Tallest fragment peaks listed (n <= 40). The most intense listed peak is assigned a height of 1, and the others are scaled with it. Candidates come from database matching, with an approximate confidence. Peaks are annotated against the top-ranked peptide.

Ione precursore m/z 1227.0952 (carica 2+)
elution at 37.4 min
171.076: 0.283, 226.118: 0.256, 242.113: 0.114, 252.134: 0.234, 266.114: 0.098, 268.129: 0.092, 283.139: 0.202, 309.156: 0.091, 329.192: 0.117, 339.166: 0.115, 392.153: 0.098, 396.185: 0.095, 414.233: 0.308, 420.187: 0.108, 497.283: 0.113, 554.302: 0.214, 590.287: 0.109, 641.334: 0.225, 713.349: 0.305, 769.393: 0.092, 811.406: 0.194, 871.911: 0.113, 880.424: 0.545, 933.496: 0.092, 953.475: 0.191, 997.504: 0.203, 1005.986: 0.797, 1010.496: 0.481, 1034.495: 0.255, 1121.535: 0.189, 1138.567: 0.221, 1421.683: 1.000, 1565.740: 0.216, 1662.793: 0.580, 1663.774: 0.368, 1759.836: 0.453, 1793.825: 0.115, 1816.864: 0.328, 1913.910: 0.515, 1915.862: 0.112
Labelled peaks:
mz,ion
329.19,y3 +GPR
497.28,y5 +PA
554.30,y6 +G
641.33,y7 +S
769.39,y9 +GA
953.48,y11 +PS
1010.50,y12 +G
1138.57,y13 +Q
1421.68,y16 +PGE
1565.74,y18 +GS
1662.79,y19 +P
1759.84,y20 +P
880.42,y20^2
1816.86,y21 +G
1913.91,y22 +P
1005.99,y23^2 +P
1034.50,y24^2 +G
1121.54,y13-17
871.91,y20-17^2
226.12,internal GPA
242.11,internal PGS
252.13,internal GPP
283.14,internal QGP
309.16,internal GPPG
339.17,internal PPGS
396.19,internal PGSPG
Interpretation: SGLQGPPGPPGSPGEQGPSGASGPAGPR (very strong, 99%)
Mods: none
Monoisotopic mass: 2452.1731 Da
Share of listed intensity explained: 76%
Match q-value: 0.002
From protein: Collagen alpha-1(I) chain (COL1A1, P02452)
Position in protein: 1114-1141
Neutral mass: 2452.176 Da

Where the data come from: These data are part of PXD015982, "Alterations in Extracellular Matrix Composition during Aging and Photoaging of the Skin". The biological source of the sample is Homo sapiens. The study examines how intrinsic aging and photoaging change the proteomic composition of the human dermal extracellular matrix. Skin from six donors in two groups (likely young and aged) was sampled at the hip, the inner arm (sun-protected) and the forearm (sun-exposed). Each sample was split into sequential cellular, soluble ECM and insoluble ECM fractions, which were analysed separately. The sample: material: skin, hip; extract: insoluble ECM fraction (CNBr digest). The proteins had been digested by trypsin. The spectra were recorded on LTQ Orbitrap Velos.